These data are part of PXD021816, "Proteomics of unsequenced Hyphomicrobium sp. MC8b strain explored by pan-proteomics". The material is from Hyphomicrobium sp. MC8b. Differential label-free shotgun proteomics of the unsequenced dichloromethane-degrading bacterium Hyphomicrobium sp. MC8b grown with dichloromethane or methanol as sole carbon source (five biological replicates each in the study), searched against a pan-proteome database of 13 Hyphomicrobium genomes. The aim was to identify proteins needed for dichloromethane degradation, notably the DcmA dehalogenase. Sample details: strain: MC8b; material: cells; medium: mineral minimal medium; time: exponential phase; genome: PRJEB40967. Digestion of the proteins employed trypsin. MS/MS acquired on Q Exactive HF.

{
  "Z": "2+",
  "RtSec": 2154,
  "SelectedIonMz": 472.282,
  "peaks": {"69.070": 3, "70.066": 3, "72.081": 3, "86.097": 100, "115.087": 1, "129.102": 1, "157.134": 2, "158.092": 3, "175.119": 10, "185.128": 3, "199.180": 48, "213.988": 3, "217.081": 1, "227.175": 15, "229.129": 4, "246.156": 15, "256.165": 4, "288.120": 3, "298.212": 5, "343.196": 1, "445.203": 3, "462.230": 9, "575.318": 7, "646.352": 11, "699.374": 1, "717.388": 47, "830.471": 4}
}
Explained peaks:
175.119 → y1
246.156 → y2
462.230 → y4
575.318 → y5
646.352 → y6
717.388 → y7
830.471 → y8
227.175 → b2
298.212 → b3
158.092 → y1-NH3
229.129 → y2-NH3
445.203 → y4-NH3
699.374 → y7-H2O
199.180 → a2
157.134 → int(IA-CO)
185.128 → int(IA)
217.081 → int(SE)
256.165 → int(IAA)
288.120 → int(SEA)
343.196 → int(AAIS)
86.097 → immonium L/I
Interpretation: IIAAISEAR, 99%
PTMs: none | Formula: C41H74N12O13 | Theoretical neutral mass: 942.5498 Da | Intensity explained: 95% | Cleavages seen: 7 of 8 | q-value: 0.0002 | Observed mass: 942.549 Da | Order taken from the database: S6-E7